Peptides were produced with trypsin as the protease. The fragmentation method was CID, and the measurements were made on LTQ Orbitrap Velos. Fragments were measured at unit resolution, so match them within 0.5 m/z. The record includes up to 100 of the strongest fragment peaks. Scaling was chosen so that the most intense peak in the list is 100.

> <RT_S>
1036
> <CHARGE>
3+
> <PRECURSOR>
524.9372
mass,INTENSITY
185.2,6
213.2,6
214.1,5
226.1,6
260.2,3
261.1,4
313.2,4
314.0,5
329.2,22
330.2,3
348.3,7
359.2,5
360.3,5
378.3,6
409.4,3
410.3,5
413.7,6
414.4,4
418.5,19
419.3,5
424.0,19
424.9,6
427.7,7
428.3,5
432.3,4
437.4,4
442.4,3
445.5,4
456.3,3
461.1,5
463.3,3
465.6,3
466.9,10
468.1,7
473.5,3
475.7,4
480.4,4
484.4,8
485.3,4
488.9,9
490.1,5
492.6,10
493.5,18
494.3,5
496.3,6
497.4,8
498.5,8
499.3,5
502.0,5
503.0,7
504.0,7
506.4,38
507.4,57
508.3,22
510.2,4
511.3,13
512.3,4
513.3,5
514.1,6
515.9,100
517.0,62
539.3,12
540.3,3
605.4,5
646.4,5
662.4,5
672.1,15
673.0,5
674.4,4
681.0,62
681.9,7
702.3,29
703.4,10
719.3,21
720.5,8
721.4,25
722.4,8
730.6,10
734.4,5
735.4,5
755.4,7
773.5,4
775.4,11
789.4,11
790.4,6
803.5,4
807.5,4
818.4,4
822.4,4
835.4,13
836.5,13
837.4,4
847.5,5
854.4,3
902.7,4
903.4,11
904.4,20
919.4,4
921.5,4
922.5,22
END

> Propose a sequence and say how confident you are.
IVQREEVGGQSNEK [0.98]

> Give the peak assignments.
y12^2 681.0, y7-NH3 702.3, y13-H2O^2 721.4, y7 719.3, b7-H2O 836.5, y7-NH3 M+1 703.4, y13^2 730.6, y7 M+1 720.5, b4 497.4, b6 755.4, b2 213.2, y5 605.4, y6 662.4, y8 818.4, b7-H2O M+1 837.4, b7 854.4

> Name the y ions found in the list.
y5, y6, y7, y8, y12 and y13.

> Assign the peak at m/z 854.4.
m/z 854.4 is due to b7, that is, the first 7 residues (IVQREEV), charge 1+.

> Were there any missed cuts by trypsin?
Cleavage was missed after R4, for a total of 1.